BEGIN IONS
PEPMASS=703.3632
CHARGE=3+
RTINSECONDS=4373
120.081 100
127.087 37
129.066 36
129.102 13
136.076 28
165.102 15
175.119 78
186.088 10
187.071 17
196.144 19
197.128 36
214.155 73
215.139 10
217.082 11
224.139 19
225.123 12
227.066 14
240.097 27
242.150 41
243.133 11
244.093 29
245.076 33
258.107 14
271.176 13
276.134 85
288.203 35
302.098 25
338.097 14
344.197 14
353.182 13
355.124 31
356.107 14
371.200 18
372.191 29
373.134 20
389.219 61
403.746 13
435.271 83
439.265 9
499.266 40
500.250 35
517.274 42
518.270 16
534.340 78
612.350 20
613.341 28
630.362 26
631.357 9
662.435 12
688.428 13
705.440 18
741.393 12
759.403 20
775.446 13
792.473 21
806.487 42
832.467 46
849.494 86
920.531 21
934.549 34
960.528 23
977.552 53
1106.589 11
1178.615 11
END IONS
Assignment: QIFQIEQDEGAGSK[+43.0058]VFIR - high
Theoretical neutral mass: 2107.0698 Da
Error: -1.0 ppm
Backbone bonds with an ion: 15 of 17
Protein match: Fascin (PTSG_05707, F2UAZ6)
Protein positions: 45-62
Protein's organism: Salpingoeca rosetta
Residues whose order the peaks leave open: Q1-I2, Q7-D8
Peak identities: 175.119 y1; 288.203 y2; 435.271 y3; 534.340 y4; 705.440 y5; 792.473 y6; 849.494 y7; 920.531 y8; 977.552 y9; 1106.589 y10; 242.150 b2; 389.219 b3; 517.274 b4; 630.362 b5; 759.403 b6; 271.176 y2-NH3; 775.446 y6-NH3; 832.467 y7-NH3; 960.528 y9-NH3; 224.139 b2-H2O; 225.123 b2-NH3; 372.191 b3-NH3; 499.266 b4-H2O; 500.250 b4-NH3; 612.350 b5-H2O; 741.393 b6-H2O; 214.155 a2; 129.066 int(GA); 186.088 int(GAG); 187.071 int(EG); 215.139 int(IE-CO); 217.082 int(DE-CO); 227.066 int(DE-H2O); 240.097 int(EQ-H2O); 243.133 int(IE); 244.093 int(QD); 245.076 int(DE); 258.107 int(EQ); 276.134 int(FQ); 302.098 int(DEG); 355.124 int(EQD-H2O); 373.134 int(EQD); 120.081 immonium F

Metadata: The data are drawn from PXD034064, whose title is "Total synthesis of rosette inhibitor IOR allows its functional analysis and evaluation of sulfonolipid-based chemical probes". Enzyme: trypsin.